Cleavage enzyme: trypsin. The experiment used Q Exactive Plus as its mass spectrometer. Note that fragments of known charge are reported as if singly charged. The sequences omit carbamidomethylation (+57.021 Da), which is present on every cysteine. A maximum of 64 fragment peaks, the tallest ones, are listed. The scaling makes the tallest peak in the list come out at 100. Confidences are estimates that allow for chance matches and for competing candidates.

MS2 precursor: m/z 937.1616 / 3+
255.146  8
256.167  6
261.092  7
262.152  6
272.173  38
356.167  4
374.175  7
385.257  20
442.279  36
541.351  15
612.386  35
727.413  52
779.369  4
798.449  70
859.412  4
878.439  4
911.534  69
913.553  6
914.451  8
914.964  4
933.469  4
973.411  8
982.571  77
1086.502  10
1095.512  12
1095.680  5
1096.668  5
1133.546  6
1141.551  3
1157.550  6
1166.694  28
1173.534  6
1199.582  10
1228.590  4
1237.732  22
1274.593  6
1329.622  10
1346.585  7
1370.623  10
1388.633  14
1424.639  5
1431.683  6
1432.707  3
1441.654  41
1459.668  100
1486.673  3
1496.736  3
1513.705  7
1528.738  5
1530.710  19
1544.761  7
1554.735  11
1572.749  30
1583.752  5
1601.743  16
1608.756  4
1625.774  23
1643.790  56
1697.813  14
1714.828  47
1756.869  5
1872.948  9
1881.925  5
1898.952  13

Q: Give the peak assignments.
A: 272.17 (y2+) | 385.26 (y3+) | 442.28 (y4+) | 541.35 (y5+) | 612.39 (y6+) | 727.41 (y7+) | 798.45 (y8+) | 911.53 (y9+) | 982.57 (y10+) | 1166.69 (y12+) | 1237.73 (y13+) | 261.09 (b2+) | 374.18 (b3+) | 1173.53 (b10+) | 1274.59 (b11+) | 1388.63 (b12+) | 1459.67 (b13+) | 1572.75 (b14+) | 1643.79 (b15+) | 1714.83 (b16+) | 1898.95 (b18+) | 255.15 (y2-NH3+) | 356.17 (b3-H2O+) | 1370.62 (b12-H2O+) | 1441.65 (b13-H2O+) | 1554.74 (b14-H2O+) | 1625.77 (b15-H2O+) | 1697.81 (b16-NH3+) | 1881.93 (b18-NH3+) | 1431.68 (a13+) | 1544.76 (a14+) | 256.17 (internal ALA)

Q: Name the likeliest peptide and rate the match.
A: EMLLSGQHNYTNALAALALADAVGLPR
How sure: 99%

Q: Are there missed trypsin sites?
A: The peptide contains none.

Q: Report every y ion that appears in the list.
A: y2, y3, y4, y5, y6, y7, y8, y9, y10, y12 and y13.

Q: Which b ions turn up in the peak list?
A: b2, b3, b10, b11, b12, b13, b14, b15, b16 and b18.